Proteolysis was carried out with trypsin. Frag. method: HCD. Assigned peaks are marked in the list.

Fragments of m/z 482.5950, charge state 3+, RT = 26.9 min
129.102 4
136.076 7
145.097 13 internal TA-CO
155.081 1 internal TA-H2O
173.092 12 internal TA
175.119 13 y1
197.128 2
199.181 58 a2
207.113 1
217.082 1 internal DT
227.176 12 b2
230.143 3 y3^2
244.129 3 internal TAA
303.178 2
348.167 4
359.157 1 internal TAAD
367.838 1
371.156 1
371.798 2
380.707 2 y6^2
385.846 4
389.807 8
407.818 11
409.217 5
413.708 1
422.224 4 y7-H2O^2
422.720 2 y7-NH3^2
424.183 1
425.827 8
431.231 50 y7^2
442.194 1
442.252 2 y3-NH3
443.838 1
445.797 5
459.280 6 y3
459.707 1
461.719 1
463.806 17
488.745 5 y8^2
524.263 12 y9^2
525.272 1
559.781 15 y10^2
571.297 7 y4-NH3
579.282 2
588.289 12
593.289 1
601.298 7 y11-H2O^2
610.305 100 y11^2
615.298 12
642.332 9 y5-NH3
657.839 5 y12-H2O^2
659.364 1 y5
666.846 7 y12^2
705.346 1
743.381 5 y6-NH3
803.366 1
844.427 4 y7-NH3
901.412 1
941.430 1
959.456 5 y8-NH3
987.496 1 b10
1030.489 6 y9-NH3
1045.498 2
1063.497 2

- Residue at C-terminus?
  R (arginine).

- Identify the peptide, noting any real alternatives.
  LITAADTTAEQRR - firm

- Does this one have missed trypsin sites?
  1 missed: after R12.